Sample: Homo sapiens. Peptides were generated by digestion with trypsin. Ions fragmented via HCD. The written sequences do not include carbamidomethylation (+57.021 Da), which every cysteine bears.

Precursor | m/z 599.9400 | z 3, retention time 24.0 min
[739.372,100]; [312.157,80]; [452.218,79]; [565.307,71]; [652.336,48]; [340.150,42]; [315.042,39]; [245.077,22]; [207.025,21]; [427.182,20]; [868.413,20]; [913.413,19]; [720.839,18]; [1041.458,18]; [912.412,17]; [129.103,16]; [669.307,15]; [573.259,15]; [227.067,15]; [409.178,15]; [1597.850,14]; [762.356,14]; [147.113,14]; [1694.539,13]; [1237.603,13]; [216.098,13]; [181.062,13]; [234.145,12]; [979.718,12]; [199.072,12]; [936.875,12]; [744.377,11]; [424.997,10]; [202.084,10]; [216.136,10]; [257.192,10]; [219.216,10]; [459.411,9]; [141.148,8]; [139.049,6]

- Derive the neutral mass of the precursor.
  1796.798 Da. Working: subtract the proton mass 1.00728 from the m/z, then multiply by 3.

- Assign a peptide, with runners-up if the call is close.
  EDISQNKDESSLSMSK
Probability: 90%

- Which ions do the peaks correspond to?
  147.113	y(1)
234.145	y(2)
452.218	y(4)
565.307	y(5)
652.336	y(6)
739.372	y(7)
868.413	y(8)
720.839	y(13)^2
245.077	b(2)
573.259	b(5)
129.103	y(1)-H2O
216.136	y(2)-H2O
227.067	b(2)-H2O
340.150	b(3)-H2O
427.182	b(4)-H2O
912.412	b(8)-H2O
1041.458	b(9)-H2O
216.098	int(SQ)
913.413	b(8)-H2O iso1